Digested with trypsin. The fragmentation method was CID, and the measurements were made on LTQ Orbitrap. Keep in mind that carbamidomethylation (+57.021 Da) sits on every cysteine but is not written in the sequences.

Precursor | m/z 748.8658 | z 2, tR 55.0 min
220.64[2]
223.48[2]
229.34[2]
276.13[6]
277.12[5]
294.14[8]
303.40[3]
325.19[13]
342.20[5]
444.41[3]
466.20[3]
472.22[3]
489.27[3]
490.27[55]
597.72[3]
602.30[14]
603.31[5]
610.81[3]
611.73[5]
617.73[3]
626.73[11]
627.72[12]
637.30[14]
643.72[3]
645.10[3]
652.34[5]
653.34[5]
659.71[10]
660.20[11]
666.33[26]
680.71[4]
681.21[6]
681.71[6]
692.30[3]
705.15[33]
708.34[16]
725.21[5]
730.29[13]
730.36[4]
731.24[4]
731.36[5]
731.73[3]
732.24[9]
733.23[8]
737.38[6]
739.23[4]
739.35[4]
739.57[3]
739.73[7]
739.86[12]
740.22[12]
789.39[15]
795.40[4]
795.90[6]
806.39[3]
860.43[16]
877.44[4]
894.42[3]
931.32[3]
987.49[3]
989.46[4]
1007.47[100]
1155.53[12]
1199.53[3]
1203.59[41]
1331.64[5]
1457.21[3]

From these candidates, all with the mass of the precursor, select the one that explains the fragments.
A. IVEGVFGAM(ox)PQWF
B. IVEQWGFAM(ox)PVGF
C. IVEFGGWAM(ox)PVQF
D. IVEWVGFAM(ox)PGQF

Candidate C. Series b and y, matched ions: 3 for A, 5 for B, 14 for C and 5 for D.

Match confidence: confident, 99%
Identified fragments: y2 at 294.14, y4 at 490.27, y5 at 637.30, y6 at 708.34, y7 at 894.42, y10 at 1155.53, b3 at 342.20, b4 at 489.27, b6 at 603.31, b7 at 789.39, b8 at 860.43, b9 at 1007.47, b11 at 1203.59, b12 at 1331.64, y2-H2O at 276.13, y2-NH3 at 277.12, b9-H2O at 989.46, parent-H2O(2+) at 739.86, internal PVQ at 325.19, internal M(ox)PVQ at 472.22